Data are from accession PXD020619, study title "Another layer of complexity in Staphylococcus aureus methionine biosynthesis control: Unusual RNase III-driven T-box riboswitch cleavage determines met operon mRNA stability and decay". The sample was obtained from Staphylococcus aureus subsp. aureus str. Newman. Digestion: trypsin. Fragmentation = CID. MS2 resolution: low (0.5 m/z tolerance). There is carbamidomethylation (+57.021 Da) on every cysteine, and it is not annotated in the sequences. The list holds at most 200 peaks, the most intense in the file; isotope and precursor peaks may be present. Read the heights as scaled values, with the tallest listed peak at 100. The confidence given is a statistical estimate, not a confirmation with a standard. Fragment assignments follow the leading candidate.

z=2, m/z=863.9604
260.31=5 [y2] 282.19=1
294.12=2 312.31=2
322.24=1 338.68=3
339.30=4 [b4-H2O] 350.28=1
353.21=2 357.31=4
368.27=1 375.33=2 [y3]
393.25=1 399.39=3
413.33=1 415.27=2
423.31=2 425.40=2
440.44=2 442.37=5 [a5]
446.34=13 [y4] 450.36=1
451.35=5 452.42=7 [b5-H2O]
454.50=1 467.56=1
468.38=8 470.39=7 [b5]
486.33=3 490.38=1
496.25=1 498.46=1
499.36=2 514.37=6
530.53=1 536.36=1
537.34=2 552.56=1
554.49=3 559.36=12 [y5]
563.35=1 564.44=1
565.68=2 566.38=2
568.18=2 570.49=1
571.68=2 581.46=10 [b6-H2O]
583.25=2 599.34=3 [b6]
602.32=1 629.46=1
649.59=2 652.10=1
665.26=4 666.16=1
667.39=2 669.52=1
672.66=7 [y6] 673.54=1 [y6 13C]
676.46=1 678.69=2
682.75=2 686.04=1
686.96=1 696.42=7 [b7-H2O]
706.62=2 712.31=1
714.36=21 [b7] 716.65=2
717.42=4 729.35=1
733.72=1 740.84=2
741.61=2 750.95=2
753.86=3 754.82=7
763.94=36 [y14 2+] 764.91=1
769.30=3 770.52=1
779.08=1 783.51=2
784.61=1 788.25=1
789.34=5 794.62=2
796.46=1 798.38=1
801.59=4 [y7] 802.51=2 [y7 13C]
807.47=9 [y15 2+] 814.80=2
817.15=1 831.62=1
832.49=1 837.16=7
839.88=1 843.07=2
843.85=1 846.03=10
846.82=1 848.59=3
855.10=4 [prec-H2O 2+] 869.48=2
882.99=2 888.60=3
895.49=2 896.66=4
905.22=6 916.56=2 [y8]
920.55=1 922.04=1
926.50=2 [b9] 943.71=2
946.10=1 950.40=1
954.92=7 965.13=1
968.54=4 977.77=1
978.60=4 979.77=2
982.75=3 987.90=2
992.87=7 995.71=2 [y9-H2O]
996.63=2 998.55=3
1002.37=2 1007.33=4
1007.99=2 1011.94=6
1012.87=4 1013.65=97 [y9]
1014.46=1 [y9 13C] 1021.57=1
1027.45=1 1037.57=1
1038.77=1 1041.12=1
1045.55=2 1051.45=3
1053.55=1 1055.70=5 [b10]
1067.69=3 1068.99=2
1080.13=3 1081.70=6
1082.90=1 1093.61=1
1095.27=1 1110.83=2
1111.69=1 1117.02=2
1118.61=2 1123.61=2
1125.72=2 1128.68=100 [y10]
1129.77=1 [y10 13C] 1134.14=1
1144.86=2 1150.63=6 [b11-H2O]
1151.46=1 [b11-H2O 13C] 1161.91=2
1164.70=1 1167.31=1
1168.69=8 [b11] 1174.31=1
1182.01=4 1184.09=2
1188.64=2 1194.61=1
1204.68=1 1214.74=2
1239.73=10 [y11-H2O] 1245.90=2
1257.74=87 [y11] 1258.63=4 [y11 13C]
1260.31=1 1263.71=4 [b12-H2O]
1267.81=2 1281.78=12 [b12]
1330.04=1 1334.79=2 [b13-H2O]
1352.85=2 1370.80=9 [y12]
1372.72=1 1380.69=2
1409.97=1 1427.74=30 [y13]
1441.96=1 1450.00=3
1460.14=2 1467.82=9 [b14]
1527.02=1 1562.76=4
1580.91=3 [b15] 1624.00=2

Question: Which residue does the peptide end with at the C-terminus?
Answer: K, that is, lysine.

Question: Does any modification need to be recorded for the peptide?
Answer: No, nothing to report.

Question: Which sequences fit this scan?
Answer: LSVGLEDPDELIADIK
Certainty: secure